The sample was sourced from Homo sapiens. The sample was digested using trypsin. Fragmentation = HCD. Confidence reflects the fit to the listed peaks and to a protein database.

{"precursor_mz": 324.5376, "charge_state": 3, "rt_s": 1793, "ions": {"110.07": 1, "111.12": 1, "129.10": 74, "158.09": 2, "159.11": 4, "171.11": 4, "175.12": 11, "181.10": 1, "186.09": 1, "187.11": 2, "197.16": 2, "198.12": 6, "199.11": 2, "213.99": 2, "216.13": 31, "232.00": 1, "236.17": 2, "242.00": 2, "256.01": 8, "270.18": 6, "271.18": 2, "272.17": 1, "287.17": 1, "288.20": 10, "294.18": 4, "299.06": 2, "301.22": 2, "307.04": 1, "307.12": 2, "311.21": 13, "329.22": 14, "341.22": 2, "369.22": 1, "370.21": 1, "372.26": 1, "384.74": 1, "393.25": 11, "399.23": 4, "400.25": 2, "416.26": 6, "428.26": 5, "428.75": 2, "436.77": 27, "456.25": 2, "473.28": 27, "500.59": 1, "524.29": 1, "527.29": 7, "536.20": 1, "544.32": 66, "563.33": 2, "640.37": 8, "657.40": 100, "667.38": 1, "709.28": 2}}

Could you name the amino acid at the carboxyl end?
Residue: arginine (R).

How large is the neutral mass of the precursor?
It is 970.591 Da, since (m/z − 1.00728) × 3 gives that value.

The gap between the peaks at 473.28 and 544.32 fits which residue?
Measured gap 71.04 versus residue mass 71.04: a match to alanine (A).

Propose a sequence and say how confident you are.
VSKLAGQLR 99%

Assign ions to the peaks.
175.12  y1
288.20  y2
416.26  y3
473.28  y4
544.32  y5
657.40  y6
393.25  y7(2+)
436.77  y8(2+)
187.11  b2
158.09  y1-NH3
271.18  y2-NH3
399.23  y3-NH3
456.25  y4-NH3
527.29  y5-NH3
640.37  y6-NH3
384.74  y7-NH3(2+)
428.26  y8-NH3(2+)
667.38  b7-NH3
159.11  a2
186.09  GQ internal
198.12  SK-H2O internal
216.13  SK internal
311.21  SKL-H2O internal
329.22  SKL internal
370.21  LAGQ internal
400.25  SKLA internal

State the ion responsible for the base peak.
m/z 657.40: y6, the last 6 residues (LAGQLR), charge 1+.

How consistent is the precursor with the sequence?
Theoretical m/z 324.5381; mass error -1.4 ppm.